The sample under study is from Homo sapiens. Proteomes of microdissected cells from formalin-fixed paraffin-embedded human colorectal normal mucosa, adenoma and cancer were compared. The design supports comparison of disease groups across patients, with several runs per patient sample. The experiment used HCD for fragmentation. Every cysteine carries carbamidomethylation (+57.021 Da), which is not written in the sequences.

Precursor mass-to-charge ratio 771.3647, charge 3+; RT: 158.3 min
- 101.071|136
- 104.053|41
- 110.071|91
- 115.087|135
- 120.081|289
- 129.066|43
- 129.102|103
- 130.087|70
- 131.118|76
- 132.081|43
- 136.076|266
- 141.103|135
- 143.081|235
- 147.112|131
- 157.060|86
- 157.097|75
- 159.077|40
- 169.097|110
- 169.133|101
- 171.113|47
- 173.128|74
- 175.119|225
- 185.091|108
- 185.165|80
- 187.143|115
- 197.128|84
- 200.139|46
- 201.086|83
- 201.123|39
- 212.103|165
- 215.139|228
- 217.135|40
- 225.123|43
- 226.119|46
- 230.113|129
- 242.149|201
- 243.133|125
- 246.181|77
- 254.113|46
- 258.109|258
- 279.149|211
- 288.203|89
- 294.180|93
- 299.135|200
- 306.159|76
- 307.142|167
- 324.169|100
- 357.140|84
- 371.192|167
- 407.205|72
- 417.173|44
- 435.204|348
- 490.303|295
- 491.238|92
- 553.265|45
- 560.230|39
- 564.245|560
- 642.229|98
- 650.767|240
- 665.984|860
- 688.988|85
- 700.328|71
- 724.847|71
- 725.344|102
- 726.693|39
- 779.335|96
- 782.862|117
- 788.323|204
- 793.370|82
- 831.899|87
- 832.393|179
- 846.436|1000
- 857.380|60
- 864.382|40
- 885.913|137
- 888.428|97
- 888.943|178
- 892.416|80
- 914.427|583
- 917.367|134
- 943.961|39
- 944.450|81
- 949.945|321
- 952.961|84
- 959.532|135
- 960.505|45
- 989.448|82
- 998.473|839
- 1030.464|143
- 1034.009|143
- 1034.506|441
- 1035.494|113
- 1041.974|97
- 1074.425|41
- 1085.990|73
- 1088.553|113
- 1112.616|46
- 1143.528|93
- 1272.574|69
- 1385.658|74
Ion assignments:
175.12	y1 +R
491.24	y4 +GVC
788.32	y6 +HC
917.37	y7 +E
1030.46	y8 +L
1143.53	y9 +L
1272.57	y10 +E
1385.66	y11 +L
793.37	y13²⁺ +EA
885.91	y16²⁺ +GGA
914.43	y17²⁺ +G
949.95	y18²⁺ +A
998.47	y19²⁺ +P
1041.97	y20²⁺ +S
143.08	b2 +AA
230.11	b3 +S
989.45	y19-H2O²⁺
212.10	b3-H2O
299.14	b4-H2O
115.09	a2
226.12	int(PAG)
258.11	int(GAE)
110.07	imm. H
Peptide matches:
  AASSPAGGGAEALELLEHCGVCR (prob. 99%)
Mods: only the fixed ones; Molecular formula: C94H154N30O34S2; Monoisotopic mass: 2311.0685 Da; Error: +1.6 ppm; Matched intensity: 30%; Cleavages seen: 15 of 22; From protein: Transcription intermediary factor 1-beta (TRIM28, Q13263); Location: 47-69; Order not fixed by the main ion series: G8-A10, E11-A12, H18-C19, G20-C22